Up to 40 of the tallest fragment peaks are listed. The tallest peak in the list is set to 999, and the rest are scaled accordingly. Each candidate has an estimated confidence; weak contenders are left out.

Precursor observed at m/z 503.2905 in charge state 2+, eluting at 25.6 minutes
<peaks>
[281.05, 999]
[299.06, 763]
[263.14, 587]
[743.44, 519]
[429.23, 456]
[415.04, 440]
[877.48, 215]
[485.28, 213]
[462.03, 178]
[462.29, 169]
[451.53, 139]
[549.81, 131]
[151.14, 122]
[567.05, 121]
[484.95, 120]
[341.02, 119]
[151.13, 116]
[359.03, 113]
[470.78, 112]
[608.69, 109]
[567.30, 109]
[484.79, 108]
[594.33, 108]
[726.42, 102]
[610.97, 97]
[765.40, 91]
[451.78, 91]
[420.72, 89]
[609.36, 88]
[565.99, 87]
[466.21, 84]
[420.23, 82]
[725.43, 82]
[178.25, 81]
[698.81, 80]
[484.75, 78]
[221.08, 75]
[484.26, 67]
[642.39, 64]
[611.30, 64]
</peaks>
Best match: KNKLASTPF (high, 90%)
Mods: none
Precursor error: +1.0 ppm
Protein: Lamina-associated polypeptide 2, isoform alpha (TMPO, P42166)
Residues: 665-673
Protein's organism: Homo sapiens
Measured neutral mass: 1004.566 Da
Assignments: {"y2": 263.14, "b6": 642.39, "b7-H2O": 725.43, "b7-NH3": 726.42, "b7": 743.44, "y8": 877.48}

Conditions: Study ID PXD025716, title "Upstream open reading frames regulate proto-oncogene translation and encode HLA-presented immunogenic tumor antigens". Organism(s): Homo sapiens. The sample: material: CD34-enriched hematopoietic progenitor cells from mobilized blood; clinical group: benign (no hematological malignancy); extract: HLA class I peptides (W6/32 immunoaffinity); method: nano-LC-MS/MS, Orbitrap Fusion Lumos, CID, positive. No protease was used to prepare these peptides. The method of fragmentation was CID.